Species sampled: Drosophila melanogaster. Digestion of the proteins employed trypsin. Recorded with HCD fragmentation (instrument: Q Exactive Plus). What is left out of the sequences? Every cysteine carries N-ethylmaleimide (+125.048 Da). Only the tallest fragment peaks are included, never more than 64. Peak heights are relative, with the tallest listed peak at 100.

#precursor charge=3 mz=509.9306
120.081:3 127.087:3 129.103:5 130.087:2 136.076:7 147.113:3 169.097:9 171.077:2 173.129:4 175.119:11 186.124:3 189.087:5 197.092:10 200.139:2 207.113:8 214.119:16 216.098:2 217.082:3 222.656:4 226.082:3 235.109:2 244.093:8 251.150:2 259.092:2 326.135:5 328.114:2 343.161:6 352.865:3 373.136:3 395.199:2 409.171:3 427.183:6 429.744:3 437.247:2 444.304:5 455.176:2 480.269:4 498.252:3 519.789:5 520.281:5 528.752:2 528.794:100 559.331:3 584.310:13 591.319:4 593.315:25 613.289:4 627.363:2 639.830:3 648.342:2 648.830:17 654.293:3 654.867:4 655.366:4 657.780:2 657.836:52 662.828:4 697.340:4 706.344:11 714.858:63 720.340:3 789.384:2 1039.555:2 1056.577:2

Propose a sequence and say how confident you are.
VNEEPTAVEDLRR, almost certain, 99%

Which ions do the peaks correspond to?
528.794 -> y9(2+) | 714.858 -> y12(2+) | 657.836 -> y11(2+) | 593.315 -> y10(2+) | 648.830 -> y11-H2O(2+) | 214.119 -> b2 | 584.310 -> y10-H2O(2+) | 706.344 -> y12-NH3(2+) | 175.119 -> y1 | 197.092 -> b2-NH3 | 244.093 -> internal NE | 343.161 -> b3 | 520.281 -> y9-NH3(2+) | 444.304 -> y3 | 326.135 -> b3-NH3 | 519.789 -> y9-H2O(2+) | 222.656 -> y3(2+) | 480.269 -> y8(2+) | 429.744 -> y7(2+) | 186.124 -> a2 | 226.082 -> internal NE-H2O | 559.331 -> y4 | 373.136 -> internal NEE | 1056.577 -> y9 | 455.176 -> b4-NH3 | 216.098 -> internal NE-CO | 259.092 -> internal EE | 1039.555 -> y9-NH3